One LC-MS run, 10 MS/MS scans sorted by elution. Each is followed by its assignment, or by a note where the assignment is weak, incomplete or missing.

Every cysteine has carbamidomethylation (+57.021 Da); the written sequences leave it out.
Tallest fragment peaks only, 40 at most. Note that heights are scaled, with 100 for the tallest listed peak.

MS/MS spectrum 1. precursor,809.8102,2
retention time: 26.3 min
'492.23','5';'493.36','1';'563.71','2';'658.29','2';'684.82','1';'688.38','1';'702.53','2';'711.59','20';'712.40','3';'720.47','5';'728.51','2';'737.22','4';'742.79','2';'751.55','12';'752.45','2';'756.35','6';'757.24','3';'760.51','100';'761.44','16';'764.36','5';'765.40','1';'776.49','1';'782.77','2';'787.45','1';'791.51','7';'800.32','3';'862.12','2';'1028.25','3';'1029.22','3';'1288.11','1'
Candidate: SGSYSGRS(ph)PS(ph)PYGR isolated at M+1 [0.40]; else SGS(ph)YSGRSPS(ph)PYGR isolated at M+1 [0.30]; else SGSYS(ph)GRSPS(ph)PYGR isolated at M+1 [0.15]
These differ only in where the modification sits.
Explained peaks for the leading candidate:
492.23,y4+
493.36,y4+ iso1
658.29,y6-H3PO4+
737.22,y12++
756.35,y6+
757.24,y6+ iso1
760.51,parent-H3PO4++
764.36,b8-H3PO4+
765.40,b8-H3PO4+ iso1
800.32,parent-H2O++
1028.25,b10-H3PO4+

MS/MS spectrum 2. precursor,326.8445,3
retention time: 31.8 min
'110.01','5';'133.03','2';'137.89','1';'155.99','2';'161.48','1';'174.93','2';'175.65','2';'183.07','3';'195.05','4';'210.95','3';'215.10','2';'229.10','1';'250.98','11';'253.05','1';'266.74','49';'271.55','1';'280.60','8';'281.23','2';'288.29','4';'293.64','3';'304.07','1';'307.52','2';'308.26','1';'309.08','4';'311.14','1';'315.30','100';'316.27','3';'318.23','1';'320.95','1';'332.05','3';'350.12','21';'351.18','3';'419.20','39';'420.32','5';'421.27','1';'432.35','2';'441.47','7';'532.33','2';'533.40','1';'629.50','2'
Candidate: PDHPLMIR [0.99]
Explained peaks:
110.01,imm. H
174.93,y1+
195.05,b2-H2O+
266.74,y4++
280.60,b5++
288.29,y2+
315.30,y5++
332.05,b3-H2O+
350.12,b3+
351.18,b3+ iso1
419.20,y3+
420.32,y3+ iso1
441.47,y7++
532.33,y4+
533.40,y4+ iso1
629.50,y5+

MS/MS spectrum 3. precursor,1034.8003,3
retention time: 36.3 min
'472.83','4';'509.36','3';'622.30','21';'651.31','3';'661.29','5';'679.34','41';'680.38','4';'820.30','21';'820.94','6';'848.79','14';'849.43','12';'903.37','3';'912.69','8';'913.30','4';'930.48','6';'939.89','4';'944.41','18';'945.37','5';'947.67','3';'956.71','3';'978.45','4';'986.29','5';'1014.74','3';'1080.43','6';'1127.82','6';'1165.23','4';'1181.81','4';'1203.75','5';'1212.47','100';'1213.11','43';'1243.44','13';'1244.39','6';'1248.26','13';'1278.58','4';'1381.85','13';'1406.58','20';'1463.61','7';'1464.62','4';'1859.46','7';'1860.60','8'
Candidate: GLP(ox)GPP(ox)GAP(ox)GPQGFQGPP(ox)GEP(ox)GEP(ox)GGSGPM(ox)GPR [0.35]
Explained peaks:
472.83,y10++
622.30,y13++
651.31,a8+
661.29,b8-H2O+
679.34,b8+
680.38,b8+ iso1
820.30,y17++
848.79,y18++
849.43,b10+
912.69,y19++
930.48,b20++
944.41,y10+
945.37,y10+ iso1
986.29,y20++
1014.74,y21++
1165.23,b25++
1212.47,y25++
1243.44,y13+
1244.39,y13+ iso1
1248.26,y26++
1278.58,b14+
1381.85,y29++
1406.58,b15+
1463.61,b16+

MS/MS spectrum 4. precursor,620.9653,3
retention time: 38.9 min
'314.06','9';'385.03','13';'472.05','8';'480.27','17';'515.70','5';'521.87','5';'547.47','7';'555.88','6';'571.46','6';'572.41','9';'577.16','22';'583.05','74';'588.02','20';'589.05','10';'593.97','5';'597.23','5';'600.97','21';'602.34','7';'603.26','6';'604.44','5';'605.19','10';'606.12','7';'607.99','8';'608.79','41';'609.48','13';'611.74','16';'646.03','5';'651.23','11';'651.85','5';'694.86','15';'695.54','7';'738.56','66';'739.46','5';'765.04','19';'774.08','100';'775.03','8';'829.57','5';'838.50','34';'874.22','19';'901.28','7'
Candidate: (carb)-AAEASSTGLASCHLVESK [0.80]
Explained peaks:
480.27,y8++
515.70,y9++
572.41,y10++
583.05,y17+++
600.97,y11++
651.23,y12++
694.86,y13++
738.56,y14++
765.04,y15-H2O++
774.08,y15++
829.57,y16-H2O++
838.50,y16++
874.22,y17++

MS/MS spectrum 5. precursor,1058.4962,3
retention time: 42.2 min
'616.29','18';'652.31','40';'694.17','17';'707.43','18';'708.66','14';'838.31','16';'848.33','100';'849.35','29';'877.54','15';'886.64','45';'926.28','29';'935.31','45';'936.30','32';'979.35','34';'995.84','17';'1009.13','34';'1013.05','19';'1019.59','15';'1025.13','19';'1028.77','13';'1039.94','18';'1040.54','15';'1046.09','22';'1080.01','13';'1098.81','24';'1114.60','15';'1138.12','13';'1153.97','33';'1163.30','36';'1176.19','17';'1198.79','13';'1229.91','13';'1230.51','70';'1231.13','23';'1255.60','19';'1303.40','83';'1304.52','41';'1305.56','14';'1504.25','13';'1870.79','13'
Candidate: LQYKT(ph)PPPSYNSALTQPGVAMPTSGDSER isolated at M+1 [0.65]; else LQYKTPPPS(ph)YNSALTQPGVAMPTSGDSER isolated at M+1 [0.10]; else LQYKTPPPSYNS(ph)ALTQPGVAMPTSGDSER isolated at M+1 [0.10]
These differ only in where the modification sits.
Explained peaks for the leading candidate:
616.29,b5-H3PO4+
652.31,y13++
707.43,y14-H2O++
848.33,y8+
849.35,y8+ iso1
886.64,b16-H3PO4++
935.31,b16++ or b17-H3PO4++
979.35,y9+
1153.97,b21-H2O++
1163.30,b21++
1230.51,y24++
1255.60,b10+
1303.40,y13+
1304.52,y13+ iso1

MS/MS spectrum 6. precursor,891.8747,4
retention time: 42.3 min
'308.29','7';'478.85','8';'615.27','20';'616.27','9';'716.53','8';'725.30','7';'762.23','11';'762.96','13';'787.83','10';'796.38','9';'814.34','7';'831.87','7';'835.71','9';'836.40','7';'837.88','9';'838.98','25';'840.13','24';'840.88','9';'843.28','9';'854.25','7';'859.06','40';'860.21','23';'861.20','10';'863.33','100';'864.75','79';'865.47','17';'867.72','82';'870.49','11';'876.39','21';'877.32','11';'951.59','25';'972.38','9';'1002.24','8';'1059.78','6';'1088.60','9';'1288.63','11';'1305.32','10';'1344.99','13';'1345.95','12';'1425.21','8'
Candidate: RQGLAETSS(ph)PVAIS(ph)LRS(ph)DGS(ph)ENLCTPQQSR [0.25]; else RQGLAETS(ph)S(ph)PVAISLRS(ph)DGS(ph)ENLCTPQQSR [0.10]; else RQGLAET(ph)SS(ph)PVAISLRS(ph)DGS(ph)ENLCTPQQSR [0.10]; else RQGLAETS(ph)S(ph)PVAIS(ph)LRSDGS(ph)ENLCTPQQSR [0.05]
These differ only in where the modification sits.
Explained peaks for the leading candidate:
308.29,y5++
615.27,y5+
616.27,y5+ iso1
716.53,y6+
835.71,b15++
843.28,b8+
864.75,b16-H3PO4++ or b23-H3PO4+++
867.72,parent-H3PO4++++
876.39,y7+
877.32,y7+ iso1
951.59,b25-H3PO4+++
972.38,y8-NH3+
1288.63,b22++
1344.99,b23++
1425.21,b24++

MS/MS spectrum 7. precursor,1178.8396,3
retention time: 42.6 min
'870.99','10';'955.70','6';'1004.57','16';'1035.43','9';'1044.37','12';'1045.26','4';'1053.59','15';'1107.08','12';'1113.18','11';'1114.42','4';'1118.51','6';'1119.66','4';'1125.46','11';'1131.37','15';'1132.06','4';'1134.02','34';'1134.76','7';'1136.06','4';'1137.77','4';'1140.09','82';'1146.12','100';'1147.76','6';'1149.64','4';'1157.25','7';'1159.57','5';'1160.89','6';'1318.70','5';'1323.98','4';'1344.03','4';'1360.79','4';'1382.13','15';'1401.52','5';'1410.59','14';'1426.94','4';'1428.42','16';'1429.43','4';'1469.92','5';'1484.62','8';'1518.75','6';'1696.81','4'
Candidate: AMVQVSDQTMHSIPTS(ph)PSHGSAAAYQGFS(ph)PQR isolated at M+1 [0.60]; else AMVQVSDQTMHSIPTSPSHGS(ph)AAAYQGFS(ph)PQR isolated at M+1 [0.05]; else AMVQVSDQTMHSIPT(ph)SPSHGSAAAYQGFS(ph)PQR isolated at M+1 [0.05]; else AMVQVSDQTMHSIPTSPSHGSAAAY(ph)QGFS(ph)PQR isolated at M+1 [0.05]
These differ only in where the modification sits.
Explained peaks for the leading candidate:
870.99,y16++
1004.57,y19-H3PO4++
1035.43,y9-H3PO4+
1044.37,y8-H2O+ or y19-H2O++
1053.59,y19++
1146.12,parent-H3PO4+++
1382.13,b26++
1428.42,b13+
1429.43,b13+ iso1
1518.75,b29-H3PO4++

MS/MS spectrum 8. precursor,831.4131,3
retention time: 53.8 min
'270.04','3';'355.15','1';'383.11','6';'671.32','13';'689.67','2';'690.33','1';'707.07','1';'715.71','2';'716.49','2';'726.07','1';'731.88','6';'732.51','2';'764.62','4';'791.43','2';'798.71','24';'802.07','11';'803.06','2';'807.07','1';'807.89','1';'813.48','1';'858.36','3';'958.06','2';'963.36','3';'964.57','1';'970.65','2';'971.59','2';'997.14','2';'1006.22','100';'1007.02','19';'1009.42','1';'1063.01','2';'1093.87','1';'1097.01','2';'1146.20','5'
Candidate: SLS(ph)LPPTLPQREEPEWFSVAK isolated at M+1 [0.80]; else S(ph)LSLPPTLPQREEPEWFSVAK isolated at M+1 [0.05]
These differ only in where the modification sits.
Explained peaks for the leading candidate:
270.04,b3-H3PO4+
383.11,b4-H3PO4+
671.32,y17+++
731.88,y19-H3PO4+++
791.43,b8-H3PO4+
798.71,parent-H3PO4+++
802.07,y13++
858.36,y14++
963.36,y8+
1006.22,y17++
1063.01,y18++
1097.01,y19-H3PO4++
1146.20,y19++

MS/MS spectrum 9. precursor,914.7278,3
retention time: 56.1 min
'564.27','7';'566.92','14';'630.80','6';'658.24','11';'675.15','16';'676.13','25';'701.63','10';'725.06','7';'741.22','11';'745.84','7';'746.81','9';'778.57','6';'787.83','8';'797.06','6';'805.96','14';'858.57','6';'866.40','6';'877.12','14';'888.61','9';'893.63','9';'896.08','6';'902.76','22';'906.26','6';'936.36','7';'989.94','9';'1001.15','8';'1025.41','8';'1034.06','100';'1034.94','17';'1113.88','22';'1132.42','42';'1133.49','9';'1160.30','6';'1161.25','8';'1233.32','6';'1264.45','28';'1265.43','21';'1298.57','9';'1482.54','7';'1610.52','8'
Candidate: LCQ(deam)LCPGCGCSSTQPFFGYVGAFK [0.85]
Explained peaks:
566.92,y10++
630.80,y11++
676.13,b5+
725.06,y13++
741.22,y7+
805.96,b14++
877.12,y16++
1001.15,b17++
1034.06,y19++
1113.88,y20++
1132.42,y10+
1133.49,y10+ iso1
1161.25,b20++ or y21-H2O++
1298.57,b23++
1482.54,b13+
1610.52,b14+

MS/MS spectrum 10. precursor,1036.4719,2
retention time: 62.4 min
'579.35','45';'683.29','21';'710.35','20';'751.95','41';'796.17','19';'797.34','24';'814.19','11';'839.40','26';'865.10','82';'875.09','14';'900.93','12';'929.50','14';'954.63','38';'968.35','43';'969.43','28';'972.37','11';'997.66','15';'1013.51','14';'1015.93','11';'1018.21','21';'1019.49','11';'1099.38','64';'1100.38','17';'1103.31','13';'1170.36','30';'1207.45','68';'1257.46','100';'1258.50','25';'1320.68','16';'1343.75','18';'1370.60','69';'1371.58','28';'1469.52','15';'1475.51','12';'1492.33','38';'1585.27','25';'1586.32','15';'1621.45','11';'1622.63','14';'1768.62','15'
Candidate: TLNASDVLSAMEEMEFQR isolated at M+1 [0.90]
Explained peaks:
579.35,y4+
683.29,b7-H2O+
710.35,y5+
796.17,b8-H2O+
797.34,b8-NH3+
814.19,b8+
839.40,y6+
968.35,y7+
969.43,y7+ iso1
972.37,b10+
1099.38,y8+
1100.38,y8+ iso1
1103.31,b11+
1170.36,y9+
1257.46,y10+
1258.50,y10+ iso1
1343.75,b13-H2O+
1370.60,y11+
1371.58,y11+ iso1
1469.52,y12+
1475.51,b14-NH3+
1492.33,b14+
1621.45,b15+
1768.62,b16+

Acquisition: The sample material stems from Mus musculus. Part of a tissue atlas of mouse protein expression and phosphorylation across nine tissues. These runs hold brain protein expression profiled by GeLC-MS, with 12 gel slices, and testis phosphoproteome profiled by SCX fractionation and IMAC enrichment, with 12 fractions each injected twice. Sample details: run type: fraction series; material: testis; extract: phosphopeptides, SCX-IMAC enrichment; fraction: 6. The enzyme used for digestion was trypsin. For these measurements the instrument was LTQ Orbitrap and fragmentation was done by CID. Fragments were measured at unit resolution, so match them within 0.5 m/z.